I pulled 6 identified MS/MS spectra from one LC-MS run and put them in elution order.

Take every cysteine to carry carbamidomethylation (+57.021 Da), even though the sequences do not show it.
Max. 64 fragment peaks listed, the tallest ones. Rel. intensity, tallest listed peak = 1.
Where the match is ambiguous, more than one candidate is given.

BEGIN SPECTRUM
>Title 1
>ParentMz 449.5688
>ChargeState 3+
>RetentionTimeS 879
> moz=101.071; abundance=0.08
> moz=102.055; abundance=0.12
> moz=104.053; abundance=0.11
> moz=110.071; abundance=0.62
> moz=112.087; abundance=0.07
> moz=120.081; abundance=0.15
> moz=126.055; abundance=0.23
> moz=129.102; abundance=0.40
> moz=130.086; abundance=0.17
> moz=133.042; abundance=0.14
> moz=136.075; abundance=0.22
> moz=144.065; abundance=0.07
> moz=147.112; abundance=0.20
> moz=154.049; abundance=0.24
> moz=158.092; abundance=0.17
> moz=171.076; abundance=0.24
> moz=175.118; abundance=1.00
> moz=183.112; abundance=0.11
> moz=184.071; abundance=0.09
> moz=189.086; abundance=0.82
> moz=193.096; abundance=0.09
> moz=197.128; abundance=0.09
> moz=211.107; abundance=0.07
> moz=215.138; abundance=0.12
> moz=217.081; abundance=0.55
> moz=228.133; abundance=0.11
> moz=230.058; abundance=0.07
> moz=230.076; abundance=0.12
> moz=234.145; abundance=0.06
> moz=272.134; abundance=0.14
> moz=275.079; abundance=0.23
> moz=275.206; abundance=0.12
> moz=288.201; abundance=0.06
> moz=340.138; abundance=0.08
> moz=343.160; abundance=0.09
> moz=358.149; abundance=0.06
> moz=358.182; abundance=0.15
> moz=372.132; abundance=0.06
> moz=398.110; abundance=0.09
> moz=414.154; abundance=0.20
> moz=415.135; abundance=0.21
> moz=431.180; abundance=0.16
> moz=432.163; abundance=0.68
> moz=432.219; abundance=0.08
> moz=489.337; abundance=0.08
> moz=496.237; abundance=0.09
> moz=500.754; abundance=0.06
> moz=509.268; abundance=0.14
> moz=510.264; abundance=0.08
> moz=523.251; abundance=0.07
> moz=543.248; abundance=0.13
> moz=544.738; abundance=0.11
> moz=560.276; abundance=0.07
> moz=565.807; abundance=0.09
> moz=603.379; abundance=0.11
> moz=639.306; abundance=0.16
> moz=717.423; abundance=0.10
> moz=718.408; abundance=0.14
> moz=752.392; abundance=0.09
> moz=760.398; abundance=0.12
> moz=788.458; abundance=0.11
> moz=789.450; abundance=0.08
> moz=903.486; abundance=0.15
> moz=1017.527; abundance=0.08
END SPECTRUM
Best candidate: SELNDANNTLKK
Posterior probability: 99%
Formula: C55H95N17O22; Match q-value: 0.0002; From protein: GRIP and coiled-coil domain-containing protein 2-like (LOC116301995, A0A6P8IJG5); Protein positions: 1666-1677
Fragment matches: 102.055 is immonium E | 129.102 is y1-H2O | 130.086 is y1-NH3 | 147.112 is y1 | 189.086 is a2 | 217.081 is b2 | 275.206 is y2 | 343.160 is int LND | 489.337 is y4 | 500.754 is y9-NH3++ | 509.268 is y9++ | 565.807 is y10++ | 603.379 is y5 | 717.423 is y6 | 788.458 is y7 | 903.486 is y8 | 1017.527 is y9

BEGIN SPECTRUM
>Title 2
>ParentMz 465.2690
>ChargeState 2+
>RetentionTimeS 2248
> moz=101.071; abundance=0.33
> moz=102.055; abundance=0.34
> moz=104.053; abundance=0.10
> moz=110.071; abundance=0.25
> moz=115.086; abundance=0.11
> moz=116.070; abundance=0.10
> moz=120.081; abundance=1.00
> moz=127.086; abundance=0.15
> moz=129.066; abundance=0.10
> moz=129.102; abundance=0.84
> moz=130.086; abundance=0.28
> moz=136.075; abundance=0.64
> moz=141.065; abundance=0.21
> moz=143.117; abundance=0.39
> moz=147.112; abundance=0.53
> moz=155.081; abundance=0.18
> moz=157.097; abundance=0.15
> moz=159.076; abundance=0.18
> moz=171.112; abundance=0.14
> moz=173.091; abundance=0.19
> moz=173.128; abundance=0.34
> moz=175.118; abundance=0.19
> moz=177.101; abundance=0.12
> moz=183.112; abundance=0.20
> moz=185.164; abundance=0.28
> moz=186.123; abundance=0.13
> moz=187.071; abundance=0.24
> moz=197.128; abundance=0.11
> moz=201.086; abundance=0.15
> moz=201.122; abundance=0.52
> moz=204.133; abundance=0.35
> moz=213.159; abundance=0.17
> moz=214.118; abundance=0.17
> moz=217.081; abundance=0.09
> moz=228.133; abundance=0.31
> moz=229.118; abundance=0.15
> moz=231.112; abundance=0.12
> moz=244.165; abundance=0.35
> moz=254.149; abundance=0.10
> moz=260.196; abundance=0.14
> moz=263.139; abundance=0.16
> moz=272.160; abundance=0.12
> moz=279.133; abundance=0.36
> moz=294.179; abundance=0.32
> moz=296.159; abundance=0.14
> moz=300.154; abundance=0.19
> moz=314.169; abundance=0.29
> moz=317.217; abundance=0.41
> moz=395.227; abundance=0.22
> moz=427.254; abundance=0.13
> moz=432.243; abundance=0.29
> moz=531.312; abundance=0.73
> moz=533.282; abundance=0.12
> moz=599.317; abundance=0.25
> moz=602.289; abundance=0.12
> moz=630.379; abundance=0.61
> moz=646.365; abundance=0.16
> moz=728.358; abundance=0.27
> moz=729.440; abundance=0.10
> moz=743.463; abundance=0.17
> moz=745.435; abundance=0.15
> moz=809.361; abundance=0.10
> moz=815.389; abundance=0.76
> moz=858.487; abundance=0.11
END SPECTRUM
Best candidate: ADIVVDIGK
Posterior probability: 99%
Formula: C41H72N10O14; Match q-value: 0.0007; From protein: Xanthine dehydrogenase/oxidase-like isoform X1 (LOC116306789, A0A6P8IZV5); Protein positions: 1022-1030
Fragment matches: 129.102 is y1-H2O | 130.086 is y1-NH3 | 147.112 is y1 | 159.076 is a2 | 186.123 is y2-H2O | 187.071 is b2 | 204.133 is y2 | 272.160 is a3 | 300.154 is b3 | 314.169 is int VVD | 317.217 is y3 | 427.254 is int DIVV | 432.243 is y4 | 531.312 is y5 | 630.379 is y6 | 743.463 is y7 | 858.487 is y8

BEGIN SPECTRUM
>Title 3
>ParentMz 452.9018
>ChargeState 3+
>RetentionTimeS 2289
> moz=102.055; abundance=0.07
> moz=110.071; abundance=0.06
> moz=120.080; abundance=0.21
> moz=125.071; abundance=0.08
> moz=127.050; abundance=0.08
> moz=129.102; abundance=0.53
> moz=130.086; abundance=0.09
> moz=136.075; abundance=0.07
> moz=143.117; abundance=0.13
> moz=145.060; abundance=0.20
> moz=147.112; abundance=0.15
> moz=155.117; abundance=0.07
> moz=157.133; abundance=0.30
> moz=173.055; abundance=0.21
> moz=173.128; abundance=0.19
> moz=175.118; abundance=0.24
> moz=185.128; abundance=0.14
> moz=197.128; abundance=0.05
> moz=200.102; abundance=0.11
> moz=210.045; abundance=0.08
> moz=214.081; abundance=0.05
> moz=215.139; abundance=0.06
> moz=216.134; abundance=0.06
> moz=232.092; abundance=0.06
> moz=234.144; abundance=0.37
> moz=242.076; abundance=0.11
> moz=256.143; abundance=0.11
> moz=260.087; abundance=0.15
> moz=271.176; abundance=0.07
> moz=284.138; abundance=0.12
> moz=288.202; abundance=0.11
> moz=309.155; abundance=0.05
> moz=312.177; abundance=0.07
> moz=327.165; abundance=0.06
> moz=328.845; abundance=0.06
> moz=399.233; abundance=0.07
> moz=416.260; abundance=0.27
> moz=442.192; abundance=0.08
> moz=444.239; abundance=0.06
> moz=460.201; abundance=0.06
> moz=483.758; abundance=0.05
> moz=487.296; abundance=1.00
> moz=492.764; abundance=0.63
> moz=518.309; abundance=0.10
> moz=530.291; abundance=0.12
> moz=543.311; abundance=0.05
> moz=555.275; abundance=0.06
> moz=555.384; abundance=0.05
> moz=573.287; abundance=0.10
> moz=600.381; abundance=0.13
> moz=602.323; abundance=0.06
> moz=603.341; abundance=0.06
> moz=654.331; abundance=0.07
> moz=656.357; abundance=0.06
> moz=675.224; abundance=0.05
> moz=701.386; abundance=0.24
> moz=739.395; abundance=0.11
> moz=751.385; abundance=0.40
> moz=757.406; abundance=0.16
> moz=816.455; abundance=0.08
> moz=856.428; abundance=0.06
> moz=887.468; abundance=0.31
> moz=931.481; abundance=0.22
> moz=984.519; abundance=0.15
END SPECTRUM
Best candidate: DGSLPWVRPDSK
Posterior probability: 99%
Formula: C60H93N17O19; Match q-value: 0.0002
Fragment matches: 129.102 is y1-H2O | 130.086 is y1-NH3 | 145.060 is a2 | 147.112 is y1 | 173.055 is b2 | 216.134 is y2-H2O | 232.092 is a3 | 234.144 is y2 | 242.076 is b3-H2O | 260.087 is b3 | 444.239 is y7++ | 483.758 is y8-H2O++ | 492.764 is y8++ | 602.323 is y5 | 701.386 is y6 | 751.385 is int PWVRPD | 887.468 is y7 | 984.519 is y8

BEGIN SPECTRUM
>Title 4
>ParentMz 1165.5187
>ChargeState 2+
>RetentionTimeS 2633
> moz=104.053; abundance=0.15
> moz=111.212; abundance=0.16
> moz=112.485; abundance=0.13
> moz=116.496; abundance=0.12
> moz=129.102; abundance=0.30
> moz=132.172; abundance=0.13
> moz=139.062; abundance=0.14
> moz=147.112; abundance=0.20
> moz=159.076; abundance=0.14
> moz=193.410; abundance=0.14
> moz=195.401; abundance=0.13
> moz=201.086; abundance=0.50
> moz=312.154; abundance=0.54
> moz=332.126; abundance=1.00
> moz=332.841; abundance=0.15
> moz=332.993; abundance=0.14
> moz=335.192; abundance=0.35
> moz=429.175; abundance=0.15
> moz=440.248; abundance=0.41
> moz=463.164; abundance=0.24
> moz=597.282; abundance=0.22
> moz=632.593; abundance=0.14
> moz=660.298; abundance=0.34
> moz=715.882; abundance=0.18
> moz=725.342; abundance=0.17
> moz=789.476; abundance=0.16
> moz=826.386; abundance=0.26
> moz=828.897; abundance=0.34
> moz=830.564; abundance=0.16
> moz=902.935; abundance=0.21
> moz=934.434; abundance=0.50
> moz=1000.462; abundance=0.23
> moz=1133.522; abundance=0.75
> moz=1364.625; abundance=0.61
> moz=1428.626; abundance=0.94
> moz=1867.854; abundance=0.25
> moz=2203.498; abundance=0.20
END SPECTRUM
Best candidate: AEMMPDVKPDM(+15.99)SGVTQFDSTK
Posterior probability: 90%
Formula: C97H156N24O36S3; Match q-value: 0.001; From protein: Microtubule-associated protein futsch-like (LOC116298974, A0A6P8ICI1); Protein positions: 115-135
Fragment matches: 104.053 is immonium M | 129.102 is y1-H2O | 147.112 is y1 | 201.086 is b2 | 312.154 is int PDV | 332.126 is b3 | 335.192 is y3 | 440.248 is int PDVK | 463.164 is b4 | 597.282 is y5 | 725.342 is y6 | 826.386 is y7 | 934.434 is y17++ | 1133.522 is prec-CH4SO++ | 1364.625 is y13-CH4SO | 1428.626 is y13 | 1867.854 is y17

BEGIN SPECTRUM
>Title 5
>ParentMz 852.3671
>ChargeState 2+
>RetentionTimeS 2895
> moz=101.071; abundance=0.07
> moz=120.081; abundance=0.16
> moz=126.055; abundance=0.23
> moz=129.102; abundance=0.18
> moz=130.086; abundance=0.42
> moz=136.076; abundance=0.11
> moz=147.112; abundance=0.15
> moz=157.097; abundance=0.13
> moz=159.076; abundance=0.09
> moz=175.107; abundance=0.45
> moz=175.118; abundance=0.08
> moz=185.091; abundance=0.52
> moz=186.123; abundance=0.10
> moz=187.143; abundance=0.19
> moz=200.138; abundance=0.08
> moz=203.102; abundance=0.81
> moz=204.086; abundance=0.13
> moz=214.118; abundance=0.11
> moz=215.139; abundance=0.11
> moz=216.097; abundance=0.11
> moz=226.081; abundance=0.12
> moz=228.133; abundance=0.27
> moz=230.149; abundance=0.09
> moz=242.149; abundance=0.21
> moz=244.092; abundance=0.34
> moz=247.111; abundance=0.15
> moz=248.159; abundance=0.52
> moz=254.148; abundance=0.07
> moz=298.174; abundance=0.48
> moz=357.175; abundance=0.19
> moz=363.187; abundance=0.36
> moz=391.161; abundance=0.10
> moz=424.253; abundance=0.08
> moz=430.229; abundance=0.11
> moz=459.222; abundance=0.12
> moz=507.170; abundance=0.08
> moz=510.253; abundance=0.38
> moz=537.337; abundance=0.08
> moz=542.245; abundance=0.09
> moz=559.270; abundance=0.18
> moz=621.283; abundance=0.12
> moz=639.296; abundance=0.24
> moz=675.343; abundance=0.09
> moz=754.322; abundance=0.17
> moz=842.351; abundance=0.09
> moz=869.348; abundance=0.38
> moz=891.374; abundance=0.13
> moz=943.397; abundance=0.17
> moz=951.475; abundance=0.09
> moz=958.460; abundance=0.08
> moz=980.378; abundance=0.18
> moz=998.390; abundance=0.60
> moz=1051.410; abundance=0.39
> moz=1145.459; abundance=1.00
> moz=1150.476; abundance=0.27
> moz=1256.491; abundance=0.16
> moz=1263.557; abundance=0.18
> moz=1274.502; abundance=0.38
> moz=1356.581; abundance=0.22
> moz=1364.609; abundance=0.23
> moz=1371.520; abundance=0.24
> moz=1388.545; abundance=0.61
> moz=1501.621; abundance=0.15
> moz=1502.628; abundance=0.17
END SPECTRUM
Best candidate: TTINEFEDDEFDTK
Posterior probability: 99%
Formula: C73H106N16O31; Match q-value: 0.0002; From protein: Trichohyalin-like isoform X1 (LOC116302387, A0A6P8IMB6); Protein positions: 1264-1277
Fragment matches: 120.081 is immonium F | 129.102 is y1-H2O | 130.086 is y1-NH3 | 147.112 is y1 | 175.107 is a2 | 185.091 is b2-H2O | 187.143 is int TI-CO | 200.138 is int IN-CO | 203.102 is b2 | 215.139 is int TI | 216.097 is int NE-CO | 226.081 is int NE-H2O | 228.133 is int IN | 230.149 is y2-H2O | 244.092 is int NE | 248.159 is y2 | 298.174 is b3-H2O | 357.175 is int INE | 363.187 is y3 | 391.161 is int NEF | 430.229 is b4 | 507.170 is int FEDD | 510.253 is y4 | 542.245 is b5-NH3 | 559.270 is b5 | 621.283 is y5-H2O | 639.296 is y5 | 754.322 is y6 | 869.348 is y7 | 980.378 is y8-H2O | 998.390 is y8 | 1145.459 is y9 | 1256.491 is y10-H2O | 1274.502 is y10 | 1371.520 is y11-NH3 | 1388.545 is y11 | 1501.621 is y12 | 1502.628 is y12 M+1

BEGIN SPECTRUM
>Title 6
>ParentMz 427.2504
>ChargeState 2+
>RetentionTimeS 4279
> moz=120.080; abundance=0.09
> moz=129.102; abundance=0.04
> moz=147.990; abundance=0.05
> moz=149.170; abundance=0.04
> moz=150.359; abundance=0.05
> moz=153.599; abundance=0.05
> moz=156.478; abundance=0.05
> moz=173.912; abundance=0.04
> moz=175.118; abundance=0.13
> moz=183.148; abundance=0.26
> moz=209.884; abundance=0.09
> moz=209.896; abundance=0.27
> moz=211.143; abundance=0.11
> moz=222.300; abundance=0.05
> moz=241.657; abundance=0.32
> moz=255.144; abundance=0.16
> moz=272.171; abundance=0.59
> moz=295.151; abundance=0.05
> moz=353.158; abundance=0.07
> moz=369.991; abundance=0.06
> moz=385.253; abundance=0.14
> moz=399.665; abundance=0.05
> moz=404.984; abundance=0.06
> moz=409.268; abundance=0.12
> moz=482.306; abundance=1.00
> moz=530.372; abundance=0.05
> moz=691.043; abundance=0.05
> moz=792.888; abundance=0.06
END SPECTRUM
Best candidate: KNEPIPR
Posterior probability: 95%
Formula: C37H64N12O11; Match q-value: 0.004; From protein: Uncharacterized protein LOC116291913 (LOC116291913, A0A6P8HGN3); Protein positions: 221-227
Fragment matches: 175.118 is y1 | 183.148 is int PI-CO | 211.143 is int PI | 241.657 is y4++ | 255.144 is y2-NH3 | 272.171 is y2 | 385.253 is y3 | 482.306 is y4

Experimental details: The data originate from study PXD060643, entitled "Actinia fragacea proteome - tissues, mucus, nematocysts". Sample origin: Actinia fragacea. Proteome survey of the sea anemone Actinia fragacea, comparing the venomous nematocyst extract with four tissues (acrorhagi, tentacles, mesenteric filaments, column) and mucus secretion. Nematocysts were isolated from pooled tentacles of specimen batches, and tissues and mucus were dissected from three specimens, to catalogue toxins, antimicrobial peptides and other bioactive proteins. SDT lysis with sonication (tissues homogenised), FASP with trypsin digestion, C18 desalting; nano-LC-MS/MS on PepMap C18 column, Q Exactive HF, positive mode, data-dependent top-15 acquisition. Sample details: extract: SDT buffer protein extract, trypsin digest. The protease here was trypsin. The peptides were measured on Q Exactive HF.